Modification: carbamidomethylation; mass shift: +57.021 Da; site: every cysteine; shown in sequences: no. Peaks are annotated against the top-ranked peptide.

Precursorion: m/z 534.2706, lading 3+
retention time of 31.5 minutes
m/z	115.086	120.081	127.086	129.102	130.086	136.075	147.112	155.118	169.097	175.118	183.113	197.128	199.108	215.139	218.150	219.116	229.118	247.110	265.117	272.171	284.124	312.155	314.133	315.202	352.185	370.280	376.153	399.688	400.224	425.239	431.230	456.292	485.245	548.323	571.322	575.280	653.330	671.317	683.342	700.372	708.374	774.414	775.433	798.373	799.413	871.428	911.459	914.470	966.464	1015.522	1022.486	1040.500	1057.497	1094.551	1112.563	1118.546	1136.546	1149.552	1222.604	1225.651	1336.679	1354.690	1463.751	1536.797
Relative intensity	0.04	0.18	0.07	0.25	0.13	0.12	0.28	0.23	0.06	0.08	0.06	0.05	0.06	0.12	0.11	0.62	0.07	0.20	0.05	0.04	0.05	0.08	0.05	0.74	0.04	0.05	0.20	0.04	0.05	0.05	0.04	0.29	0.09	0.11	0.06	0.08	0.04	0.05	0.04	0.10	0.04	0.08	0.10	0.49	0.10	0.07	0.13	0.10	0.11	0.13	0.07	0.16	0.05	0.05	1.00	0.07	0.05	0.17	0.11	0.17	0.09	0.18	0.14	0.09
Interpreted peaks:
147.112	y1+
218.150	y2+
315.202	y3+
700.372	y6+
400.224	y7++
914.470	y8+
1015.522	y9+
1112.563	y10+
1225.651	y11+
1354.690	y12+
247.110	b2+
376.153	b3+
129.102	y1-H2O+
130.086	y1-NH3+
683.342	y6-NH3+
1094.551	y10-H2O+
1336.679	y12-H2O+
183.113	b2-CH4SO+
312.155	b3-CH4SO+
425.239	b4-CH4SO+
1222.604	b11-CH4SO+
219.116	a2+
169.097	PA internal
199.108	PT internal
229.118	VE internal
284.124	DPA internal
314.133	PTD internal
485.245	DVNR internal
Call: M[+15.9949]VELPTDVNRDPAK, probability 0.99
Modified residues: oxidation on M1
Theoretical neutral mass: 1599.7927 Da
Matched intensity: 58%
Bonds covered: 10 of 13
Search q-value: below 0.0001
Protein match: MoaB/Mog domain-containing protein (SMACR_09274, A0A8S8ZH58)
Stretches of unproven order: M1-V2, N9-D11

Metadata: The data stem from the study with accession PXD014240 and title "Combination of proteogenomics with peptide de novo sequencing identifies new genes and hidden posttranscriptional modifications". Sample species: Sordaria macrospora. Sample details: strain: R19027 (wild type); genotype: wild type; genome: PRJNA391581; material: mycelium; time: 7 days; medium: BMM liquid medium; method: trypsin digestion, pH 8. Proteins were digested with trypsin.